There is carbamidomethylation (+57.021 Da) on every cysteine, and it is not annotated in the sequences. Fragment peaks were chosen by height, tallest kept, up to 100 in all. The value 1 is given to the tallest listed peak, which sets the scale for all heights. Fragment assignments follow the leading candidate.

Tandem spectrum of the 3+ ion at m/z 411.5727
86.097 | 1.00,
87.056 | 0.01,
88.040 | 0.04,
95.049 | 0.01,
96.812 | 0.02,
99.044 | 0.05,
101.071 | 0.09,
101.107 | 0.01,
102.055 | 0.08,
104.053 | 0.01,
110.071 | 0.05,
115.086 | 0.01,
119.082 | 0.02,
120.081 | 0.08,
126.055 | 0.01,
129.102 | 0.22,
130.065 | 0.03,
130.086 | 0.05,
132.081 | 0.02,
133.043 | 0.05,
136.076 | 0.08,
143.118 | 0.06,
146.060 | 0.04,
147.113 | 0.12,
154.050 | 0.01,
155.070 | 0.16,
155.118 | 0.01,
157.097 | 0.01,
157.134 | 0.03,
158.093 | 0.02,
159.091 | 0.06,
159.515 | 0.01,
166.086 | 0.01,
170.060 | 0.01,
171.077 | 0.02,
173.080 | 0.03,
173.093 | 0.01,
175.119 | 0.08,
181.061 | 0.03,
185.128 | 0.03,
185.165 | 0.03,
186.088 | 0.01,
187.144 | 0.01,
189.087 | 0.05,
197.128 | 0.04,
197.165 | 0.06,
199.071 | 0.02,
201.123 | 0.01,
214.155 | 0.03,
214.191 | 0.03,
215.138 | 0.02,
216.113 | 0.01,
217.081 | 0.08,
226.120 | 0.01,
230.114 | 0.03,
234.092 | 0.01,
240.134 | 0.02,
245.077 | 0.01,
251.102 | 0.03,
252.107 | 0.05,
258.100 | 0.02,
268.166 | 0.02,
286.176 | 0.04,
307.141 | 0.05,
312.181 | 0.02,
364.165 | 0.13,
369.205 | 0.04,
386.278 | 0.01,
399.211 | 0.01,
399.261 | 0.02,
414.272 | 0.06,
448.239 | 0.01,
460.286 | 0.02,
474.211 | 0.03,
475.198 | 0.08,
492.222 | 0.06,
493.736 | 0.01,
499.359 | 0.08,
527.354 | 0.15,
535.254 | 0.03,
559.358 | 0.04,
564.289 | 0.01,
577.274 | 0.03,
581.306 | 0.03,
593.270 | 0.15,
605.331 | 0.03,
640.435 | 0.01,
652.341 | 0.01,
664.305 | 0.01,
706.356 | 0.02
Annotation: y_1 +K = 147.11 | y_2 +C = 307.14 | y_3 +G = 364.17 | y_4 +Q = 492.22 | y_5 +T = 593.27 | y_6 +I = 706.36 | b_4 = 414.27 | b_5 +I = 527.35 | b_6 +I = 640.44 | y_1-H2O = 129.10 | y_1-NH3 = 130.09 | y_4-H2O = 474.21 | y_4-NH3 = 475.20 | a_1 = 101.11 | a_2 = 214.19 | a_4 = 386.28 | a_5 = 499.36 | int AI-CO = 157.13 | int QG-CO = 158.09 | int TA = 173.09 | int AI = 185.13 | int QG = 186.09 | int IT-CO = 187.14 | int IT-H2O = 197.13 | int IT = 215.14 | int TQ = 230.11 | int ITA-H2O = 268.17 | int ITA = 286.18 | int ITAI = 399.26 | Imm-L/I = 86.10 | Imm-Q = 101.07 | Imm-C(cam) = 133.04
Proposed sequence: KITAIITQGCK - secure, 99%
PTMs: only the fixed ones | Molecular formula: C53H97N15O16S | Calculated monoisotopic mass: 1231.6958 Da | Precursor error: +0.3 ppm | Bonds covered: 7 of 10 | Taxon: Homo sapiens | Precursor neutral mass: 1231.696 Da

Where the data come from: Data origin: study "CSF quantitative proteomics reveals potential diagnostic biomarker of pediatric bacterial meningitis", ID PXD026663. The sample is from Homo sapiens. The protease here was trypsin. Instrument used: Q Exactive. Multiply charged fragments may be listed at their singly charged m/z, since the data were charge-deconvoluted.